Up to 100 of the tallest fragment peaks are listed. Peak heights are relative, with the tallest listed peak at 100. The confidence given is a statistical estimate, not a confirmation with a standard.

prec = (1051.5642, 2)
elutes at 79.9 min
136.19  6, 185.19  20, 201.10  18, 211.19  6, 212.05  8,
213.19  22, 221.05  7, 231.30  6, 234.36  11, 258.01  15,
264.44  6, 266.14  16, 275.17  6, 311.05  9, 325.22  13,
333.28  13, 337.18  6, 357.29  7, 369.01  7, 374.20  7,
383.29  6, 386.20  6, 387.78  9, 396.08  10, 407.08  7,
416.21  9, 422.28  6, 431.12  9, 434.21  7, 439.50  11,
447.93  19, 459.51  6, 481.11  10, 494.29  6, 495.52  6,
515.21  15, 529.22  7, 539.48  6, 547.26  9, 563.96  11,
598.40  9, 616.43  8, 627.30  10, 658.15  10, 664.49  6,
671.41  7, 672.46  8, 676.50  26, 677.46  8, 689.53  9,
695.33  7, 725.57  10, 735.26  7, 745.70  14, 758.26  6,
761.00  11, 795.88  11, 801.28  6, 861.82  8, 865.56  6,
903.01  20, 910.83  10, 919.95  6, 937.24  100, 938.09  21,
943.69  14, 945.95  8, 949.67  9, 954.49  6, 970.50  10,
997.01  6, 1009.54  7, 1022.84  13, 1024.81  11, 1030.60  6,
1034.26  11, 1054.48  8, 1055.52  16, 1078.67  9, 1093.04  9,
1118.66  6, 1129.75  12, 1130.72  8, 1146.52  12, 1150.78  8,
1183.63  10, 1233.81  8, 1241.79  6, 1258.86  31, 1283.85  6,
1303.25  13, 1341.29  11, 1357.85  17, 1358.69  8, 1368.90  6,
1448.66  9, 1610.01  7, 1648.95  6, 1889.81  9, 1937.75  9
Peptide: IVSTSQEVEVQILEVDSVK 0.99
Mods: none | Monoisotopic mass: 2101.1154 Da | Share of listed intensity explained: 24% | Cleavages seen: 9 of 18 | Taxon: Methylorubrum extorquens | Observed mass: 2101.114 Da
Annotated peaks: 1258.86 [y11] | 676.50 [y6] | 213.19 [b2] | 185.19 [a2] | 1357.85 [y12] | 1055.52 [b10-17] | 745.70 [b7] | 333.28 [y3] | 1129.75 [y10] | 1183.63 [b11-17] | 547.26 [y5] | 598.40 [b6-18] | 945.95 [y17^2] | 1358.69 [y12 iso1] | 616.43 [b6] | 677.46 [y6 iso1] | 1130.72 [y10 iso1] | 1030.60 [y9] | 383.29 [b4-18] | 1241.79 [y11-17]

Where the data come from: The sample under study is from Methylorubrum extorquens PA1. Sample conditions: strain: PA1; material: bacterial cells. Protease for the digest: trypsin. Precursors were fragmented using HCD; instrument: Orbitrap Fusion. The fragment scans are low resolution (about ±0.5 m/z).